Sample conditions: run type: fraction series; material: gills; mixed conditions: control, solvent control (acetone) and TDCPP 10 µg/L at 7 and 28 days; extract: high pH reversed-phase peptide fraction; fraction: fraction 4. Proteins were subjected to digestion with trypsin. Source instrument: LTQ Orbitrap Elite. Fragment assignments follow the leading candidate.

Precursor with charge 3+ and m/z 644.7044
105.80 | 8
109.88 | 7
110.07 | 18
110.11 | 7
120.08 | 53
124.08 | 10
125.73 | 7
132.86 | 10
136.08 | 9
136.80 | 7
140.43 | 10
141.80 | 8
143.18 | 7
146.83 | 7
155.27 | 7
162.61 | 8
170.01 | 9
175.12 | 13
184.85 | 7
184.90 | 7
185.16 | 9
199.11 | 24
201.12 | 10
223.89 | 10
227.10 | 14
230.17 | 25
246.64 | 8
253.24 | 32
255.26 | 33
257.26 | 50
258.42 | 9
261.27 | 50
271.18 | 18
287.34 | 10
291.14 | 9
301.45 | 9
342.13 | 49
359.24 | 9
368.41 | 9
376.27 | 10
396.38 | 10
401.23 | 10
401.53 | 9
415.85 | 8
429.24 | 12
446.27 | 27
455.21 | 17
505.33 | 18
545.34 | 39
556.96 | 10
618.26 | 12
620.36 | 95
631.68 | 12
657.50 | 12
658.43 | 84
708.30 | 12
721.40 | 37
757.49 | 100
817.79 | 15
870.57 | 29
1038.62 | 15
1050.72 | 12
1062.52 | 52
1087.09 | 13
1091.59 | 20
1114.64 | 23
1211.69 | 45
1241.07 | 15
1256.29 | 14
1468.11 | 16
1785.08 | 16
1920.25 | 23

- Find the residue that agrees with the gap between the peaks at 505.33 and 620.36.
  The gap comes to 115.03. The residue that fits is aspartate (D), residue mass 115.03.

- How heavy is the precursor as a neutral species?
  A neutral mass of 1931.091 Da follows from (m/z − 1.00728) × 3.

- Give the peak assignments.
  175.12 (y1 +R) | 359.24 (y3 +AL) | 446.27 (y4 +S) | 545.34 (y5 +V) | 658.43 (y6 +I) | 757.49 (y7 +V) | 870.57 (y8 +I) | 1114.64 (y10 +ED) | 1211.69 (y11 +P) | 505.33 (b2 +FK[+229.1629]) | 620.36 (b3 +D) | 721.40 (b4 +T) | 1062.52 (b7 +PED) | 271.18 (y2-NH3) | 429.24 (y4-NH3) | 199.11 (internal TP) | 227.10 (internal PE) | 342.13 (internal PED) | 455.21 (internal PEDI) | 120.08 (Imm-F) | 230.17 (whole tag)

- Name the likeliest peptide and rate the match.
  #1 FK[+229.1629]DTPEDIVIVSALR, 0.99

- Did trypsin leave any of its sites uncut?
  1 altogether: after K2.

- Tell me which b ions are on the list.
  b2, b3, b4 and b7.